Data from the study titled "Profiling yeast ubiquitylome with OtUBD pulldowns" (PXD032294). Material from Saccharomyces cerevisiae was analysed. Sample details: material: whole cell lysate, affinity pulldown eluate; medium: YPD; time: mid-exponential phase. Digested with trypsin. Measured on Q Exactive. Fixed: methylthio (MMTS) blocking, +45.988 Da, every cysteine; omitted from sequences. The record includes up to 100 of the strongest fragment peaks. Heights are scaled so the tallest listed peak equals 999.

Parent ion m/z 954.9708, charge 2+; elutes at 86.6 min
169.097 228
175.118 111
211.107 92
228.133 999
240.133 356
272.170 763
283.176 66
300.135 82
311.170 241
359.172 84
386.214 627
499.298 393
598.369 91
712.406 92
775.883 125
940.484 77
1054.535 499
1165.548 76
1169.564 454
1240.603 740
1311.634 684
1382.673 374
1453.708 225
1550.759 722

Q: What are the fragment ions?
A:
175.118  y1
272.170  y2
386.214  y3
499.298  y4
598.369  y5
712.406  y6
940.484  y8
1054.535  y9
1169.564  y10
1240.603  y11
1311.634  y12
1382.673  y13
1453.708  y14
1550.759  y15
775.883  y15²⁺
228.133  b2
359.172  b3
211.107  b2-NH3
169.097  internal PA
240.133  internal PAA
300.135  internal MPA
311.170  internal PAAA

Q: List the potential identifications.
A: LNMPAAAADNNNNVINPR, probability 0.99

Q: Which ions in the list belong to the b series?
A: b2 and b3.